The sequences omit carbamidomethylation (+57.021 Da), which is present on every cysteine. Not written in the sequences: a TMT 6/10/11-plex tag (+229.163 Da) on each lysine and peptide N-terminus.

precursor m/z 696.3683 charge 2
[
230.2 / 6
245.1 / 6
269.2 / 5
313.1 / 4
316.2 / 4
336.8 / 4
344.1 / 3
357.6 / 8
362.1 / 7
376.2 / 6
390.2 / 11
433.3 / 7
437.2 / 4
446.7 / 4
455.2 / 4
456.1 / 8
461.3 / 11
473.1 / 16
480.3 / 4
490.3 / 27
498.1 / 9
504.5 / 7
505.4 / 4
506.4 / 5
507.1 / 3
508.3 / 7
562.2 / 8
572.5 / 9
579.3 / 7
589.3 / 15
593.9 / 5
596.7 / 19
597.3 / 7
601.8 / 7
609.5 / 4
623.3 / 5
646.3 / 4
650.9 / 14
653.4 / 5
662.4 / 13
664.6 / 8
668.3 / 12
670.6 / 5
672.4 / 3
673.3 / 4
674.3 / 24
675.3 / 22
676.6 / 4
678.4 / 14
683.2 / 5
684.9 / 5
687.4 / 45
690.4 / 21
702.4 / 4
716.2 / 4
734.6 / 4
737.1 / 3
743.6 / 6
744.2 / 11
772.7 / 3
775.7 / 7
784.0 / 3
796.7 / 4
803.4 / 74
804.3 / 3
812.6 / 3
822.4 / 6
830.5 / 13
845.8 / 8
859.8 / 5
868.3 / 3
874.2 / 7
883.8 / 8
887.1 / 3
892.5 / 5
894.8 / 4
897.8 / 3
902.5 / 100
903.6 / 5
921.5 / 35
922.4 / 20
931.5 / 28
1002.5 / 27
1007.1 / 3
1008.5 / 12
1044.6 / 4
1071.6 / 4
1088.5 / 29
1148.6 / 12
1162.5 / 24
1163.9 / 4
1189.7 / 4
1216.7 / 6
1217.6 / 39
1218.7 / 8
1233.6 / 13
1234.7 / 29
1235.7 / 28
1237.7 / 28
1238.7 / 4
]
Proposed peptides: {"CATQLVWER": "very high, 99%"}
Modifications: only the fixed ones
Chemical formula: C58[13C]4H99N16[15N]O17S
Calculated monoisotopic mass: 1390.7230 Da
Explained intensity: 44%
Bonds covered: 8 of 8
From protein: Serine racemase (SRR, Q9GZT4)
Protein positions: 269-277
Organism: Homo sapiens
Order taken from the database: none
Ion assignments: {"390.2": "b(1)", "433.3": "a(2)", "461.3": "b(2)", "490.3": "y(3)", "562.2": "b(3)", "589.3": "y(4)", "662.4": "a(4)", "672.4": "b(4)-H2O", "673.3": "b(4)-NH3", "687.4": "precursor-H2O++", "690.4": "b(4)", "702.4": "y(5)", "803.4": "b(5)", "804.3": "b(5) isotope", "830.5": "y(6)", "902.5": "b(6)", "903.6": "b(6) isotope", "931.5": "y(7)", "1002.5": "y(8)", "1071.6": "b(7)-NH3", "1088.5": "b(7)", "1189.7": "a(8)", "1217.6": "b(8)", "1218.7": "b(8) isotope"}

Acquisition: Sample origin: Homo sapiens. Conditions of this sample: fraction: 2. The peptides come from proteins digested with trypsin. The instrument in this experiment was Orbitrap Fusion Lumos; ions were fragmented by CID. Fragment masses are of low resolution, good to about 0.5 m/z.